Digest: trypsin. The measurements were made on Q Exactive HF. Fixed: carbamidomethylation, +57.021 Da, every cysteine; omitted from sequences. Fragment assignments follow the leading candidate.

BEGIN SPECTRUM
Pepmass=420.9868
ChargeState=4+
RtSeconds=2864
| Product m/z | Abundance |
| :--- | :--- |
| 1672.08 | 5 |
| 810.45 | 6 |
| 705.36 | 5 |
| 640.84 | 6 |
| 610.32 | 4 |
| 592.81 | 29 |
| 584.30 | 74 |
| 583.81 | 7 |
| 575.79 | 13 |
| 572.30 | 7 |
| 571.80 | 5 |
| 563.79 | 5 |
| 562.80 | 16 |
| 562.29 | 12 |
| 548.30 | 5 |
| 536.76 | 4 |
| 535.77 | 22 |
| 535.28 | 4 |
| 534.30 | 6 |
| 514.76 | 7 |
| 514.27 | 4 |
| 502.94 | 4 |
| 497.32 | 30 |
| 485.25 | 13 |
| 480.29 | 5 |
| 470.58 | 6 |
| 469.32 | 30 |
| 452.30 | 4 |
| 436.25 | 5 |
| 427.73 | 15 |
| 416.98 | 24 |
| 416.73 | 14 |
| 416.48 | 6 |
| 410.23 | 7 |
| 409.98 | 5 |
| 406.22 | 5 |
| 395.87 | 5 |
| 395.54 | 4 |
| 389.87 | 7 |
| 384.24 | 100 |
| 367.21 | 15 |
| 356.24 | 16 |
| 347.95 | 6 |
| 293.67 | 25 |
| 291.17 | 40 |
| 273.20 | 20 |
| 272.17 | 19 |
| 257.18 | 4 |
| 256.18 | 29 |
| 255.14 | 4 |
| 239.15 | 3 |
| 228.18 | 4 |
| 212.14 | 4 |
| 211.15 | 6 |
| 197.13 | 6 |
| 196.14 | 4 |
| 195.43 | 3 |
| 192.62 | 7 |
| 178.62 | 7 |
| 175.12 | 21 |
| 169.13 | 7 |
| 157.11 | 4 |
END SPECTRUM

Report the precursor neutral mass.
(m/z − 1.00728) × 4 = 1679.918 Da.

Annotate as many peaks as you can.
384.24 = b3, 584.30 = y10-NH3++, 291.17 = y7+++, 469.32 = a4, 497.32 = b4, 256.18 = b2, 592.81 = y10++, 293.67 = y5++, 416.98 = precursor-NH3++++ iso1, 535.77 = y9-NH3++, 175.12 = y1, 272.17 = y2, 356.24 = a3, 427.73 = y7-NH3++, 367.21 = b3-NH3, 416.73 = precursor-NH3++++, 485.25 = y8-NH3++, 583.81 = y10-H2O++, 192.62 = b3++, 416.48 = precursor-H2O++++, 640.84 = y11-NH3++, 810.45 = b7, 436.25 = y7++, 395.87 = y10+++ iso1, 548.30 = b9++, 480.29 = b4-NH3, 535.28 = y9-H2O++, 157.11 = y1-H2O, 502.94 = b13+++, 395.54 = y10+++, 228.18 = a2, 255.14 = y2-NH3, 239.15 = b2-NH3

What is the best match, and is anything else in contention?
RVQLPTDRETGRPR 0.99